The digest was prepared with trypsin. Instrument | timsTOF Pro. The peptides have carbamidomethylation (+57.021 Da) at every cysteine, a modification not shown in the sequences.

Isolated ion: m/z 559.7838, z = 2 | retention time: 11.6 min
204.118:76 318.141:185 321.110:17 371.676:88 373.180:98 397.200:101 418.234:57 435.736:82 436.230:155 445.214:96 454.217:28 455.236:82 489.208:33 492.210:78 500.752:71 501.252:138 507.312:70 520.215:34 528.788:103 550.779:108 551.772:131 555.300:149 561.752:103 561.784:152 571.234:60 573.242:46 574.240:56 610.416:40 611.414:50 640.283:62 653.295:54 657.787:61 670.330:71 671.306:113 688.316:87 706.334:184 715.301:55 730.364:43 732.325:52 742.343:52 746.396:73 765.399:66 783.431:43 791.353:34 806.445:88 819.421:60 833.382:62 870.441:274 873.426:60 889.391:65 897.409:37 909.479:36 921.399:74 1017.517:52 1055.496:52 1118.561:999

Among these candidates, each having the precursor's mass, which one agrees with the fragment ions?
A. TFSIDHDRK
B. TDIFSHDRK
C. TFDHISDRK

Option A.

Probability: 99%
Marked peaks: 318.141 = b3-H2O | 418.234 = y3 | 500.752 = y8-NH3++ | 550.779 = p-H2O++ | 555.300 = y4 | 653.295 = y5-NH3 | 670.330 = y5 | 765.399 = y6-H2O | 870.441 = y7 | 1017.517 = y8 | 1118.561 = p